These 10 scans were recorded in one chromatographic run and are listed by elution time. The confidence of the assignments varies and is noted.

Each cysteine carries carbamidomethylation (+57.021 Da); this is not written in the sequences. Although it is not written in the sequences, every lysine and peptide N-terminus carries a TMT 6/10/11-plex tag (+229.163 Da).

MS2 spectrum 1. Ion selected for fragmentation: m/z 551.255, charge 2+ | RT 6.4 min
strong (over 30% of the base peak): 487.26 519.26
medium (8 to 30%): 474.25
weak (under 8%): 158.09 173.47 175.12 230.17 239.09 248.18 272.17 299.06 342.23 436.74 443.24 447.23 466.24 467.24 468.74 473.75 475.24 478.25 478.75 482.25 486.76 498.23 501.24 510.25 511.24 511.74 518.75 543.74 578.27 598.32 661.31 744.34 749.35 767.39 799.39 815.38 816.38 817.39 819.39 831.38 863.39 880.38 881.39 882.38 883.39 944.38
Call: M[+15.9949]M[+15.9949]MASNR, moderate, 70%; M[+15.9949]MM[+15.9949]ASNR, very weak, 10%; MM[+15.9949]M[+15.9949]ASNR, very weak, 5%
Assignments (top candidate): 158.09 (y1-NH3) | 175.12 (y1) | 230.17 (tag ion) | 447.23 (y4) | 519.26 (parent-CH4SO++) | 578.27 (y5) | 661.31 (y6-CH4SO) | 749.35 (b5-CH4SO) | 863.39 (b6-CH4SO)

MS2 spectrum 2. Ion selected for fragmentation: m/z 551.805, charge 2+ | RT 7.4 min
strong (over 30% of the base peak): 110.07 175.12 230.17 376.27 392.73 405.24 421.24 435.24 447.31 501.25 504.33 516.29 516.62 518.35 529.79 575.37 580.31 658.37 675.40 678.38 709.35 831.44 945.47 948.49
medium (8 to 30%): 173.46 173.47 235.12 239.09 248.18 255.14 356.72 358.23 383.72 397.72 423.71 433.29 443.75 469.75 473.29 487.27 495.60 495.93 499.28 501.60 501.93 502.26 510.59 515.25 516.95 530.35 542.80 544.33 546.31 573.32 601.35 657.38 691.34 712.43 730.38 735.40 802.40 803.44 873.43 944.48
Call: AGSTPSTPR, strong, 90%
Assignments: 175.12 (y1) | 230.17 (tag ion) | 255.14 (y2-NH3) | 358.23 (b2) | 542.80 (parent-H2O++) | 546.31 (b4) | 802.40 (y8) | 803.44 (a7) | 831.44 (b7)

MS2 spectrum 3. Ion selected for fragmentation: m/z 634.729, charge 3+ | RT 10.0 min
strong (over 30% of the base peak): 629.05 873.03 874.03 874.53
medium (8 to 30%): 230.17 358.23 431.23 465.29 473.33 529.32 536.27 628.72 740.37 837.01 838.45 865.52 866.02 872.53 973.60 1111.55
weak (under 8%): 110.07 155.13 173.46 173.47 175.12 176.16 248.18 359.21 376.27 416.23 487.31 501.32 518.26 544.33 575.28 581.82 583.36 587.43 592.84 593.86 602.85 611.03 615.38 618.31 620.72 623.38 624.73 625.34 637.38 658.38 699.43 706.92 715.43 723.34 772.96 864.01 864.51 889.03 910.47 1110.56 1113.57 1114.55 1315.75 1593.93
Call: KASVENVSRPK, very strong, 99%
Assignments: 230.17 (tag ion) | 376.27 (y1) | 465.29 (y6++) | 473.33 (y2) | 487.31 (b5++) | 544.33 (b6++) | 587.43 (b1) | 593.86 (b7++) | 628.72 (parent-H2O+++) | 629.05 (parent-NH3+++) | 637.38 (b8++) | 658.38 (y10++) | 699.43 (y4-NH3) | 706.92 (b9-NH3++) | 715.43 (b9++) | 973.60 (b5) | 1315.75 (y10)
Probable second peptide in the scan: EGIPPDQQR [z=2] - 175.12 (y1) | 416.23 (b2) | 431.23 (y3) | 529.32 (b3) | 740.37 (y6) | 838.45 (b6) | 910.47 (y8)

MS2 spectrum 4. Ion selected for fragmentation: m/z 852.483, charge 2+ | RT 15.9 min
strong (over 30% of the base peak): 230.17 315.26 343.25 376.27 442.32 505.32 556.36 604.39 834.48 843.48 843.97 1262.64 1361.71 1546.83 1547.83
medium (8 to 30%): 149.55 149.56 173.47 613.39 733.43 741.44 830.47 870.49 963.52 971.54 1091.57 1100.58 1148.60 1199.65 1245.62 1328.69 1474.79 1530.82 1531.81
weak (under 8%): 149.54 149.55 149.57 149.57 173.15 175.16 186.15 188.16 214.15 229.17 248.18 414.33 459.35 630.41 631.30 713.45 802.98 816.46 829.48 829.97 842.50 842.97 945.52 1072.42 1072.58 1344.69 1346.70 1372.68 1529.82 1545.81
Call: IVNGQETEVEK, very strong, 99%
Assignments: 230.17 (tag ion) | 315.26 (a1) | 343.25 (b1) | 376.27 (y1) | 414.33 (a2) | 442.32 (b2) | 505.32 (y2) | 556.36 (b3) | 604.39 (y3) | 613.39 (b4) | 713.45 (a5) | 733.43 (y4) | 741.44 (b5) | 816.46 (y5-H2O) | 834.48 (y5) | 842.50 (a6) | 843.48 (parent-H2O++) | 843.97 (parent-NH3++) | 870.49 (b6) | 963.52 (y6) | 971.54 (b7) | 1072.58 (a8) | 1091.57 (y7) | 1100.58 (b8) | 1148.60 (y8) | 1199.65 (b9) | 1245.62 (y9-NH3) | 1262.64 (y9) | 1328.69 (b10) | 1344.69 (y10-NH3) | 1361.71 (y10)

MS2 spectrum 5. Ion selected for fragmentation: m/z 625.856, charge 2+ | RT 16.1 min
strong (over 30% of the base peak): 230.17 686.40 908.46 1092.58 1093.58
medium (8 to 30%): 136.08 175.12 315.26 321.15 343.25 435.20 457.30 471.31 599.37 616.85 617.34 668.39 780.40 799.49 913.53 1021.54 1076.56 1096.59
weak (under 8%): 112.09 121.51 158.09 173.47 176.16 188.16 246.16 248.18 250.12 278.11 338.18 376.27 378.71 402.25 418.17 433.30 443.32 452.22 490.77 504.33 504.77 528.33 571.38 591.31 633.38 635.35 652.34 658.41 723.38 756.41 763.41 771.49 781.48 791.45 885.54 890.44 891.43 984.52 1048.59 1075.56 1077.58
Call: LQGASINYR, very strong, 99%
Assignments: 112.09 (immonium R-NH3) | 136.08 (immonium Y) | 158.09 (y1-NH3) | 175.12 (y1) | 230.17 (tag ion) | 250.12 (NY-CO internal) | 278.11 (NY internal) | 315.26 (a1) | 321.15 (y2-NH3) | 338.18 (y2) | 343.25 (b1) | 435.20 (y3-NH3) | 443.32 (a2) | 452.22 (y3) | 471.31 (b2) | 528.33 (b3) | 571.38 (a4) | 599.37 (b4) | 616.85 (parent-H2O++) | 617.34 (parent-NH3++) | 652.34 (y5) | 658.41 (a5) | 668.39 (b5-H2O) | 686.40 (b5) | 723.38 (y6) | 771.49 (a6) | 780.40 (y7) | 781.48 (b6-H2O) | 799.49 (b6) | 885.54 (a7) | 890.44 (y8-H2O) | 891.43 (y8-NH3) | 908.46 (y8) | 913.53 (b7)

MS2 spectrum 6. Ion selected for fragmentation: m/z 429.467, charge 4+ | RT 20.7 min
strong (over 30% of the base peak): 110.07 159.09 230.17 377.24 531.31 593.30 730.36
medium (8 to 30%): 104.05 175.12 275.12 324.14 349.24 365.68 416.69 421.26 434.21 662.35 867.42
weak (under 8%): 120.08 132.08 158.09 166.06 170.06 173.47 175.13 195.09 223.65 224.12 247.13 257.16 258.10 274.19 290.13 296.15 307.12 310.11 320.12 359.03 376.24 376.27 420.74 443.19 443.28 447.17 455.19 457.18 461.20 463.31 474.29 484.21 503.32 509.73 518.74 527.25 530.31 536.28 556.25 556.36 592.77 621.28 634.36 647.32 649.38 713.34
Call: FPGMWHHGDFVR, very strong, 99%
Assignments: 104.05 (immonium M) | 110.07 (immonium H) | 120.08 (immonium F) | 158.09 (y1-NH3) | 159.09 (immonium W) | 175.12 (y1) | 195.09 (HG internal) | 230.17 (tag ion) | 247.13 (HH-CO internal) | 257.16 (y2-NH3) | 274.19 (y2) | 275.12 (HH internal) | 296.15 (WH-CO internal) | 310.11 (HGD internal) | 320.12 (GDF internal) | 324.14 (WH internal) | 349.24 (a1) | 365.68 (y6++) | 377.24 (b1) | 421.26 (y3) | 434.21 (y7++) | 447.17 (HHGD internal) | 455.19 (MWH internal) | 457.18 (HGDF internal) | 461.20 (WHH internal) | 474.29 (b2) | 503.32 (a3) | 518.74 (y8-NH3++) | 527.25 (y8++) | 531.31 (b3) | 536.28 (y4) | 592.77 (y9++) | 593.30 (y5) | 621.28 (y10++) | 634.36 (a4) | 662.35 (b4) | 713.34 (y6-NH3) | 730.36 (y6) | 867.42 (y7)

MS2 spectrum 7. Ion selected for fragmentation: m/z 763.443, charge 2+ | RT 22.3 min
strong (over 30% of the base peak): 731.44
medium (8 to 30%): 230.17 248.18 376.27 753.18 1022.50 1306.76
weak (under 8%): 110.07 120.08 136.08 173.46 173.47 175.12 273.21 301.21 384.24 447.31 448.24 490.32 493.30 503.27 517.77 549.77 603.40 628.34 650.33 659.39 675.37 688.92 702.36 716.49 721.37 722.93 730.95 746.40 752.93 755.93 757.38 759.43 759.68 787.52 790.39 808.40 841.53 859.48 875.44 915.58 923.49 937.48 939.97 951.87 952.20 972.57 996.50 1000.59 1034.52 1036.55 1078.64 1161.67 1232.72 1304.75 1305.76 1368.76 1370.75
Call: AM[+15.9949]YQALLNK, strong, 90%
Assignments: 136.08 (immonium Y) | 230.17 (tag ion) | 273.21 (a1) | 301.21 (b1) | 376.27 (y1) | 384.24 (b2-CH4SO) | 448.24 (b2) | 490.32 (y2) | 603.40 (y3) | 675.37 (b4-CH4SO) | 716.49 (y4) | 731.44 (parent-CH4SO++) | 746.40 (b5-CH4SO) | 787.52 (y5) | 859.48 (b6-CH4SO) | 915.58 (y6) | 923.49 (b6) | 972.57 (b7-CH4SO) | 1078.64 (y7) | 1161.67 (y8-CH4SO)

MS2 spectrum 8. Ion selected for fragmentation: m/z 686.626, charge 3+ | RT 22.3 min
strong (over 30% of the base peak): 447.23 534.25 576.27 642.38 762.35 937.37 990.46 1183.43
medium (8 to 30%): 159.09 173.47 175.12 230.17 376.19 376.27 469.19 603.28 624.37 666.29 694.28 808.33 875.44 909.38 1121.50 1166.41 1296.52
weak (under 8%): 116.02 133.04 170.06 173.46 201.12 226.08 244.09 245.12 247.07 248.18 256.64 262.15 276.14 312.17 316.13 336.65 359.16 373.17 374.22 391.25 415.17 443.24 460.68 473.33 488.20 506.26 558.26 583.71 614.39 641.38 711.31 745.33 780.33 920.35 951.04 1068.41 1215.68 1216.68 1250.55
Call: GSCCNEMDIWEANSR, very strong, 99%
Assignments: 133.04 (immonium C(cam)) | 159.09 (immonium W) | 175.12 (y1) | 226.08 (NE-H2O internal) | 230.17 (tag ion) | 244.09 (NE internal) | 245.12 (y2-NH3) | 247.07 (MD internal) | 262.15 (y2) | 316.13 (WE internal) | 359.16 (y3-NH3) | 373.17 (y6-NH3++) | 374.22 (b2) | 376.19 (y3) | 447.23 (y4) | 506.26 (a3) | 534.25 (b3) | 558.26 (y5-H2O) | 576.27 (y5) | 666.29 (a4) | 694.28 (b4) | 745.33 (y6-NH3) | 762.35 (y6) | 780.33 (a5) | 808.33 (b5) | 875.44 (y7) | 909.38 (a6) | 920.35 (b6-NH3) | 937.37 (b6) | 990.46 (y8) | 1068.41 (b7) | 1121.50 (y9) | 1166.41 (b8-NH3) | 1183.43 (b8) | 1250.55 (y10) | 1296.52 (b9)

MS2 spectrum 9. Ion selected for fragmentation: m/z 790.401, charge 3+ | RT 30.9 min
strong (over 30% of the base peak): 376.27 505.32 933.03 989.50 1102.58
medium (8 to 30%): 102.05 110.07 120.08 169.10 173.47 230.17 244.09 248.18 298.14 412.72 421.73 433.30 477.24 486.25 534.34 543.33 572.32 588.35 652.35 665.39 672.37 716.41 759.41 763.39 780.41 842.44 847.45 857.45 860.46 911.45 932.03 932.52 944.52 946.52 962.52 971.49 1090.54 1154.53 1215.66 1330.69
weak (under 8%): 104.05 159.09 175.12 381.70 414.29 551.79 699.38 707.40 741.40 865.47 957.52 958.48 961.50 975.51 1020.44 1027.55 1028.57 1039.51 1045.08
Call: ALEESTELIDQMQM[+15.9949]EK, very strong, 99%
Assignments: 102.05 (immonium E) | 104.05 (immonium M) | 230.17 (tag ion) | 244.09 (DQ internal) | 376.27 (y1) | 381.70 (y4-H2O++) | 414.29 (b2) | 505.32 (y2) | 543.33 (b3) | 588.35 (y3-CH4SO) | 652.35 (y3) | 672.37 (b4) | 716.41 (y4-CH4SO) | 741.40 (b5-H2O) | 759.41 (b5) | 763.39 (y4-NH3) | 780.41 (y4) | 842.44 (b6-H2O) | 847.45 (y5-CH4SO) | 860.46 (b6) | 911.45 (y5) | 961.50 (a7) | 971.49 (b7-H2O) | 975.51 (y6-CH4SO) | 989.50 (b7) | 1039.51 (y6) | 1090.54 (y7-CH4SO) | 1102.58 (b8) | 1154.53 (y7) | 1215.66 (b9) | 1330.69 (b10)

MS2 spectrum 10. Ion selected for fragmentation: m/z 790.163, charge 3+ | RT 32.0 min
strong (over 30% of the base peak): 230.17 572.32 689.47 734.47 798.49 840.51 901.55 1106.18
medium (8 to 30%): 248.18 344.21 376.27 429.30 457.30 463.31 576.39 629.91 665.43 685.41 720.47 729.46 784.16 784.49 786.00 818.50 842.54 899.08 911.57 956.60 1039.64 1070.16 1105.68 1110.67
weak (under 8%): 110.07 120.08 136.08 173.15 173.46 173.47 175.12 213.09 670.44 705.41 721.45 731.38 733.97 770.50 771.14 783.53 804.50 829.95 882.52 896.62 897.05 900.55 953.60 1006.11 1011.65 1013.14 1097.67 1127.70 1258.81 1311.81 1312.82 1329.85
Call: NIDLLLQAKPDILSK, very strong, 99%
Assignments: 213.09 (PD internal) | 230.17 (tag ion) | 344.21 (b1) | 376.27 (y1) | 429.30 (a2) | 457.30 (b2) | 463.31 (y2) | 572.32 (b3) | 576.39 (y3) | 629.91 (y7++) | 665.43 (y8++) | 670.44 (LQAK internal) | 685.41 (b4) | 689.47 (y4) | 729.46 (y9++) | 734.47 (b9++) | 784.16 (parent-H2O+++) | 784.49 (parent-NH3+++) | 786.00 (y10++) | 798.49 (b5) | 804.50 (y5) | 840.51 (b11++) | 842.54 (y11++) | 897.05 (b12++) | 899.08 (y12++) | 901.55 (y6) | 911.57 (b6) | 953.60 (b13++) | 956.60 (y13++) | 1013.14 (y14++) | 1039.64 (b7) | 1110.67 (b8) | 1258.81 (y7) | 1312.82 (y8-NH3) | 1329.85 (y8)

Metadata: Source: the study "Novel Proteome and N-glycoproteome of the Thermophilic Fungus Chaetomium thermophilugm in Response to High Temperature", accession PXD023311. The biological source of the sample is Thermochaetoides thermophila. Sample conditions: strain: CGMCC 3.17990; material: mycelium; medium: CCM medium; time: 3 days growth; temperature: 30, 50 and 55 °C mixed in one TMT set; fraction: 5. The peptides come from proteins digested with trypsin. Instrument and fragmentation method: Q Exactive Plus, HCD.